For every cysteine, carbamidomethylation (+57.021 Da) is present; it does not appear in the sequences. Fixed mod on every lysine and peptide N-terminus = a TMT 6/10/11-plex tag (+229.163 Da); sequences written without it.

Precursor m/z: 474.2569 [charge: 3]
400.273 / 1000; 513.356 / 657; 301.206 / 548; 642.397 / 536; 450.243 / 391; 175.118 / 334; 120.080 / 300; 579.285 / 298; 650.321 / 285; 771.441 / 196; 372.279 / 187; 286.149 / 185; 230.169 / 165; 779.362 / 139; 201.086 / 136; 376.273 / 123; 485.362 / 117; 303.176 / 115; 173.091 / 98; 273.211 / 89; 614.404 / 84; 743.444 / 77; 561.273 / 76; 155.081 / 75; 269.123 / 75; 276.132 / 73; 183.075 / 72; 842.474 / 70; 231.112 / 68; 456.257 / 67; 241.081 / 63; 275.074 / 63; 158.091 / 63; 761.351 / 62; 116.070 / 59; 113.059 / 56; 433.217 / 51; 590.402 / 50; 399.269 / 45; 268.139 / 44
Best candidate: AVLEEAEFQR
P(correct): 0.99
Runners-up: -
Theoretical neutral mass: 1419.7561 Da
Error: -5.1 ppm
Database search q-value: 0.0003
Residues whose order the peaks leave open: none
What each peak is:
ion	m/z
b2	400.27
b3	513.36
b1	301.21
b4	642.40
y3	450.24
y1	175.12
imm F	120.08
y4	579.29
y5	650.32
b5	771.44
a2	372.28
y2-NH3	286.15
cleaved tag	230.17
y6	779.36
int EA	201.09
a3	485.36
y2	303.18
int EA-CO	173.09
a1	273.21
a4	614.40
a5	743.44
y4-H2O	561.27
int FQ	276.13
int EA-H2O	183.08
b6	842.47
y1-NH3	158.09
y6-H2O	761.35
y3-NH3	433.22

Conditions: The proteins were cleaved with trypsin. These are HCD spectra.